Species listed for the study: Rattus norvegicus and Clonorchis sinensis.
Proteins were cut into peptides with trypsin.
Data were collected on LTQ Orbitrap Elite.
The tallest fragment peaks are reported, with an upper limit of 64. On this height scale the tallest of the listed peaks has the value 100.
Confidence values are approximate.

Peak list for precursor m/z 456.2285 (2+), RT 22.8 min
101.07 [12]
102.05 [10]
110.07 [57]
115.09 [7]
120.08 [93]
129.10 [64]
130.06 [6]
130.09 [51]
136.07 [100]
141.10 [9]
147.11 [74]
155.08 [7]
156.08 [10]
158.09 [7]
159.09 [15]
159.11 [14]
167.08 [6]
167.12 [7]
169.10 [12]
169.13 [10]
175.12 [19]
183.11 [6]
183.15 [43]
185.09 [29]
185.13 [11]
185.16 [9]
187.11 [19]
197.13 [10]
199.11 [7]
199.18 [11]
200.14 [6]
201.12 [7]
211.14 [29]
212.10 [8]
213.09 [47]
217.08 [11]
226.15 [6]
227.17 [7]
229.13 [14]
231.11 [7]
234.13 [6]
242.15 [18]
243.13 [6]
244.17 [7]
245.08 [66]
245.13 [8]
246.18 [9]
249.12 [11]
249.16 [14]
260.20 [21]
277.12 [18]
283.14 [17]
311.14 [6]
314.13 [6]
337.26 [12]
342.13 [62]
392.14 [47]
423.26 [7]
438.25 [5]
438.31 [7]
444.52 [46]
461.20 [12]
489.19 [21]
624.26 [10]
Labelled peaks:
imm(E)	102.05
imm(F)	120.08
y1-H2O	129.10
y1-NH3	130.09
imm(Y)	136.07
y1	147.11
a2	185.09
b2	213.09
y2	260.20
a3	314.13
b3	342.13
internal DEF	392.14
y3	423.26
a4	461.20
b4	489.19
Likeliest peptide: PDEFYIK
P(correct): 90%
Chemical formula: C44H62N8O13; Mass error: -1.3 ppm; Bond coverage: 5 of 6; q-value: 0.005; Observed mass: 910.442 Da; Peptide ends: one end was not made by the enzyme; Order taken from the database: P1-D2